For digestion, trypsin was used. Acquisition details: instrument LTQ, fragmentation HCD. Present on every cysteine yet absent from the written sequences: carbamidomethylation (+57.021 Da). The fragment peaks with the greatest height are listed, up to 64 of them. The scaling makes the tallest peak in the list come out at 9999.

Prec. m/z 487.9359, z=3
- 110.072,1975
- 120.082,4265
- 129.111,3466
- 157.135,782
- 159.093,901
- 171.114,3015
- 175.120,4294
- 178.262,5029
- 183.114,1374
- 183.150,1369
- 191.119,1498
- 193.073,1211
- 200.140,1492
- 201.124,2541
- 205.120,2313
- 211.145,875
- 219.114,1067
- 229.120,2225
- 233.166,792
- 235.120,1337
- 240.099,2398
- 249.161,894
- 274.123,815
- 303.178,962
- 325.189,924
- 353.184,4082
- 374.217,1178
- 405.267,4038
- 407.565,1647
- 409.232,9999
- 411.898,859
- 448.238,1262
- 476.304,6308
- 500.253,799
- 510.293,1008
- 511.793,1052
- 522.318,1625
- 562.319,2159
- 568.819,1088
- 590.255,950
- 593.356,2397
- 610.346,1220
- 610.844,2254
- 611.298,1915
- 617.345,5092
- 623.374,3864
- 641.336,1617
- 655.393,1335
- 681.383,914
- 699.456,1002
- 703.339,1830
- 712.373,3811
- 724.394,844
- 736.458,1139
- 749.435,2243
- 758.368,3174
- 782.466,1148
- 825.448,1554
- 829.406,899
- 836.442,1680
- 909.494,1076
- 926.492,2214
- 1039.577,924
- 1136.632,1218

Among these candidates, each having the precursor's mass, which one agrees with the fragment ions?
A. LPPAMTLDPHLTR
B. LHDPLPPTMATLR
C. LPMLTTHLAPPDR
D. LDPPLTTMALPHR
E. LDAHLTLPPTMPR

The answer is D, LDPPLTTMALPHR. How many b and y ions does each candidate match? 4 for A, 1 for B, 2 for C, 13 for D and 4 for E.

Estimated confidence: confident, 99%
Annotated peaks: 110.07 immonium H | 175.12 y1 | 201.12 a2 | 205.12 y3++ | 229.12 b2 | 409.23 y3 | 411.90 y11+++ | 510.29 internal PPLTT | 522.32 y4 | 568.82 y10++ | 593.36 y5 | 617.35 y11++ | 641.34 internal PPLTTM | 724.39 y6 | 825.45 y7 | 926.49 y8 | 1039.58 y9 | 1136.63 y10
Probable co-eluting peptide: FAFYAMAR, charge 2, m/z 488.74; its peaks: 219.11 b2 | 448.24 y4 | 611.30 y5 | 758.37 y6 | 829.41 y7